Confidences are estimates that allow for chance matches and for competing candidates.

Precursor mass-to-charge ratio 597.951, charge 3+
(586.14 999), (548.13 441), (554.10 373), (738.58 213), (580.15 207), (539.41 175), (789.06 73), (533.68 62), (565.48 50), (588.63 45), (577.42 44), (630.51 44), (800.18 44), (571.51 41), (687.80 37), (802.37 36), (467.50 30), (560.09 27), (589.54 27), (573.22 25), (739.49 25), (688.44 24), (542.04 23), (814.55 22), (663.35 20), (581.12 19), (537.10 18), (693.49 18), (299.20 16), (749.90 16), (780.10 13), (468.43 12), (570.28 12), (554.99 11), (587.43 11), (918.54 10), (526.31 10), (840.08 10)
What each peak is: 554.10 y15-H2O+++; 630.51 y11++; 687.80 y12++; 738.58 y13++; 789.06 y14++; 802.37 y6+; 814.55 b16-H2O++
Peptide candidates:
1. GGTTTDGEGTLFEHLEK: fairly high
Theoretical neutral mass: 1790.8323 Da | Residues the ladder does not order: G1-T3, G7-L11, F12-K17

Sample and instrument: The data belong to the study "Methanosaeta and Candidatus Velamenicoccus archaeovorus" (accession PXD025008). Sample details: run type: fraction series; organism: Methanosaeta and Candidatus Velamenicoccus archaeovorus (enrichment culture); material: cells; medium: methanogenic medium with limonene as carbon source; extract: 10 000 S pellet (10kS cells); fraction: gel slice 04. Digestion enzyme: trypsin. These are CID spectra acquired on LTQ Orbitrap Velos. The fragment scans are low resolution (about ±0.5 m/z).